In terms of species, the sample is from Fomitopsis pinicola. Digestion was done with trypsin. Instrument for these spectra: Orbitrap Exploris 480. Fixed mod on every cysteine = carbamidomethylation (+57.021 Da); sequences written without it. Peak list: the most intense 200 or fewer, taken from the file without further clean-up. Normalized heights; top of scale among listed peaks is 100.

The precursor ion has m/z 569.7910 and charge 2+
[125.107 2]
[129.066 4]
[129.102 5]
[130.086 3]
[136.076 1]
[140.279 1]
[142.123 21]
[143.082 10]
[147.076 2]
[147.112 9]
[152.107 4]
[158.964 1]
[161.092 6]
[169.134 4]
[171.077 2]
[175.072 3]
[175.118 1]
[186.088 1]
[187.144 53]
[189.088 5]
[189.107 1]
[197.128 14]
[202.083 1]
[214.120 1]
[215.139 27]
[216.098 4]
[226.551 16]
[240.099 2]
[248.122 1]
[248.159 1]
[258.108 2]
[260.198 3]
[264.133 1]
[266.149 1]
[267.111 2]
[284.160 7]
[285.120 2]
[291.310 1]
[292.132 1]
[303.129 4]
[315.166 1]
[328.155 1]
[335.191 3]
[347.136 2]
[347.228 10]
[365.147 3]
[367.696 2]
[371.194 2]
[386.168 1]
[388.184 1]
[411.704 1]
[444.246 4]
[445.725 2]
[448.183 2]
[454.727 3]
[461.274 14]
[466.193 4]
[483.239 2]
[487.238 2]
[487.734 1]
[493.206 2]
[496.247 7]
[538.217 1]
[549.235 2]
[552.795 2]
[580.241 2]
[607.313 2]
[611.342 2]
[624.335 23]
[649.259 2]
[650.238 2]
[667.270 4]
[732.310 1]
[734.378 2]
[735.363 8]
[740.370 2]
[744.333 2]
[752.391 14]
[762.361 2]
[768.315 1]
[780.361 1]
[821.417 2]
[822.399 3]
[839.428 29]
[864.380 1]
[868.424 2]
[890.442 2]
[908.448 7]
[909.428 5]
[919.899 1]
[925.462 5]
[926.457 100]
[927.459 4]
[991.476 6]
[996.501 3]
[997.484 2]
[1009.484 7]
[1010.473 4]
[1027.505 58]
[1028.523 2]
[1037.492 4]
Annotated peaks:
mz,ion
147.11,y1
248.16,y2
335.19,y3
611.34,y5
740.37,y6
925.46,y9
996.50,y10
143.08,b2
214.12,b3
328.16,b5
129.10,y1-H2O
130.09,y1-NH3
454.73,y9-NH3 2+
136.08,imm. Y
First choice: AAAGGAEYISTK
Confidence in the match: 90%
Modified residues: none
Theoretical neutral mass: 1137.5666 Da
Precursor error: +0.7 ppm
Intensity explained: 8%
Bond coverage: 8 of 11
Precursor neutral mass: 1137.567 Da
Residues whose order the peaks leave open: Y8-I9